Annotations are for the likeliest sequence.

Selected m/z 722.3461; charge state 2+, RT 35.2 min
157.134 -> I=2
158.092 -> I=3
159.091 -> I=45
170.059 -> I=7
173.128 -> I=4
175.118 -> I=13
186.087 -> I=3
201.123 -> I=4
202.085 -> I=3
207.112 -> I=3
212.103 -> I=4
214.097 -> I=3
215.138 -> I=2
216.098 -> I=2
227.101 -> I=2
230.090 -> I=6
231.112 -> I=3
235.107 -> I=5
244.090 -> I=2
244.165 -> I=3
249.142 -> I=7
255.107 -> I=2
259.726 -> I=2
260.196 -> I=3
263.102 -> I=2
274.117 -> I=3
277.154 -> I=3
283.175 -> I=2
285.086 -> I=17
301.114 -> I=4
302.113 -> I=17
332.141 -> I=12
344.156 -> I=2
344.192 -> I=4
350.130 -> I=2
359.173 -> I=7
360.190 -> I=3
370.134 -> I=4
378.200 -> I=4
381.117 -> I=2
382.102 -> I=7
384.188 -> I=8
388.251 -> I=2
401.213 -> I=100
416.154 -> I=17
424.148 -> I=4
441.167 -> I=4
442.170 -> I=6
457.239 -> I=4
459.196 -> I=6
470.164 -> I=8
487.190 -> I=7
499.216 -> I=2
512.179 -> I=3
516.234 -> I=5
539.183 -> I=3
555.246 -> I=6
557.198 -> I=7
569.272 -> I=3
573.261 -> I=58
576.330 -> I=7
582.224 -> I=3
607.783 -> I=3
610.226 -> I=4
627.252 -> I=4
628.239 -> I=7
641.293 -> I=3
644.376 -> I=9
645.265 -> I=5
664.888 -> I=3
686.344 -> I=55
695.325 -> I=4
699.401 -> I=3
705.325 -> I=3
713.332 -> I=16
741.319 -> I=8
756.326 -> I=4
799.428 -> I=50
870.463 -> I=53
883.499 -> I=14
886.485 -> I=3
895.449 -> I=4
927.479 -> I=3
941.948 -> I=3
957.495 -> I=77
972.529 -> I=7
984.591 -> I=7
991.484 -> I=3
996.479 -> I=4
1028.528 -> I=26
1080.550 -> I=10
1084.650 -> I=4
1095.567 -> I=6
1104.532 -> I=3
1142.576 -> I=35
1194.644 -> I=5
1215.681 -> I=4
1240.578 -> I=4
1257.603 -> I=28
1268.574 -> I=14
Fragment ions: y1+ (175.12) | y3+ (401.21) | y4+ (516.23) | y5+ (573.26) | y6+ (686.34) | y7+ (799.43) | y8+ (870.46) | y9+ (957.50) | y10+ (1028.53) | y11+ (1142.58) | y12+ (1257.60) | b2+ (302.11) | b3+ (416.15) | b4+ (487.19) | b6+ (645.27) | y1-NH3+ (158.09) | y3-NH3+ (384.19) | y4-NH3+ (499.22) | y5-H2O+ (555.25) | y12-NH3+ (1240.58) | b4-NH3+ (470.16) | b5-NH3+ (557.20) | b6-H2O+ (627.25) | b6-NH3+ (628.24) | b7-NH3+ (741.32) | a2+ (274.12) | a4+ (459.20) | precursor-H2O++ (713.33) | internal NA (186.09) | internal PE (227.10) | internal DNA (301.11) | internal NASA (344.16) | imm. W (159.09)
Sequences that fit:
1. WDNASALIGDPER, probability 99%
Modified residues: none
Calculated mass: 1442.6790 Da
Precursor error: -0.9 ppm
Share of listed intensity explained: 69%
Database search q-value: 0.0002
Residues whose order the peaks leave open: P11-E12

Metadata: Sample from Arabidopsis thaliana. The sample: material: cell suspension culture; extract: GSrhino affinity purification, on-bead digest. Proteolysis: trypsin. Data acquired on Q Exactive.